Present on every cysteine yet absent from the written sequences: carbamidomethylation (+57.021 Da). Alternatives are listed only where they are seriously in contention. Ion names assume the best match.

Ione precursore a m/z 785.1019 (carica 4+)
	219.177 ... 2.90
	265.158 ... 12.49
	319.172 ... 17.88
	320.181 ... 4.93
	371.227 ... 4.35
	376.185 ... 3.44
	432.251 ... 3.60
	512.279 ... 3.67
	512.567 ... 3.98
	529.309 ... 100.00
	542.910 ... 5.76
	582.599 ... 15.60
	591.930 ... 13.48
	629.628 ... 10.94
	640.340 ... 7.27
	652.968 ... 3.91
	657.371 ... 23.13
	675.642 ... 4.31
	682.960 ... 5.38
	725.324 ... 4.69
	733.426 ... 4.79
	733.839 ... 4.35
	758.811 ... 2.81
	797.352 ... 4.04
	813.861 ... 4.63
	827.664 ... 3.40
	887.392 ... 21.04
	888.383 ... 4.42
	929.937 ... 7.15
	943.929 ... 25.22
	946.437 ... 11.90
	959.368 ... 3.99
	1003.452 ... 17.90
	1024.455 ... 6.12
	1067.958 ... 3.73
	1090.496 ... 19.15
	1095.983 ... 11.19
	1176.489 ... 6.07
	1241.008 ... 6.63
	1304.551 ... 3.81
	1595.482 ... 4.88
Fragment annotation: 319.172 y3 | 432.251 y4 | 529.309 y5 | 265.158 y5++ | 657.371 y6 | 946.437 y8 | 1003.452 y9 | 1090.496 y10 | 371.227 b3 | 733.839 b12++ | 813.861 b13++ | 542.910 b13+++ | 887.392 b14++ | 591.930 b14+++ | 943.929 b15++ | 629.628 b15+++ | 682.960 b16+++ | 1095.983 b18++ | 1304.551 b21++ | 512.279 y5-NH3 | 640.340 y6-NH3 | 320.181 y6-H2O++ | 725.324 b12-NH3++
Putative peptide: KLEYGGQTWHEHCFLCSGCEQPLGSR via the M+1 peak
Probability correct: 90%
Formula: C134H198N40O42S3
Share of listed intensity explained: 79%
Species: Homo sapiens
Measured neutral mass: 3136.378 Da (M+1 peak)

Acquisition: Source organism: Homo sapiens. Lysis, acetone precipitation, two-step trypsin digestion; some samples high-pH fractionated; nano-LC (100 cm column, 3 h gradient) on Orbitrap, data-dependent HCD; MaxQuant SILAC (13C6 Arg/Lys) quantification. Conditions of this sample: strain: HCA2-hTert; material: primary fibroblasts; genotype: ATG7 knockout; treatment: heavy SILAC labeling (13C6 Arg, 13C6 Lys); time: 4 days of labeling; medium: SILAC MEM with 15% dialyzed FBS; setting: confluent quiescent culture. Protein cleavage by trypsin. Fragmentation was done with HCD.